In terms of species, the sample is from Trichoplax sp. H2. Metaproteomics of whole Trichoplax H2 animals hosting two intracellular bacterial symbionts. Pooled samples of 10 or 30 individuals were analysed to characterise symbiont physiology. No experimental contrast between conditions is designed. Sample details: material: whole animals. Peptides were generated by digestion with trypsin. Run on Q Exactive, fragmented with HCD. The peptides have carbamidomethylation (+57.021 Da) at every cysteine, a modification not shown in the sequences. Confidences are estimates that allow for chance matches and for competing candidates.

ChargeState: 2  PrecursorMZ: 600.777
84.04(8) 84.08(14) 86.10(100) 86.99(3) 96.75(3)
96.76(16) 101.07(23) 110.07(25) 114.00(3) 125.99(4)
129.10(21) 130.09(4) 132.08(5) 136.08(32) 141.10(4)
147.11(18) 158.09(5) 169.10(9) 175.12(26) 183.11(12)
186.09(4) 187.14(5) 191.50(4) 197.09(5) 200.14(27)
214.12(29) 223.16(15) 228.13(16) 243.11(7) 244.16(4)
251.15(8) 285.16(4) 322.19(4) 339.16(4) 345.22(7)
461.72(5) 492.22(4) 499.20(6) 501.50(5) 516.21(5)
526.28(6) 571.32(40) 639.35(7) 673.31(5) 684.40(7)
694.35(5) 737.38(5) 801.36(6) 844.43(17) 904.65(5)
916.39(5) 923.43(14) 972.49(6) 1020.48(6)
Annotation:
mz,ion
175.12,y1
322.19,y2
526.28,y4
673.31,y5
916.39,y7
214.12,b2
285.16,b3
158.09,y1-NH3
923.43,y8-CH4SO
197.09,b2-NH3
84.04,Imm-Q-NH3
101.07,Imm-Q
Likeliest peptide: VNADQM(+15.99)GFFR
Chance of being right: 0.90
Formula: C52H77N15O16S
Calculated monoisotopic mass: 1199.5393 Da
Backbone bonds with an ion: 6 of 9
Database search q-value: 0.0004
Protein: Aminopeptidase (TRIADDRAFT_63983, B3S0G8)
Protein positions: 608-617
Order taken from the database: V1-N2, D4-Q5, G7-F8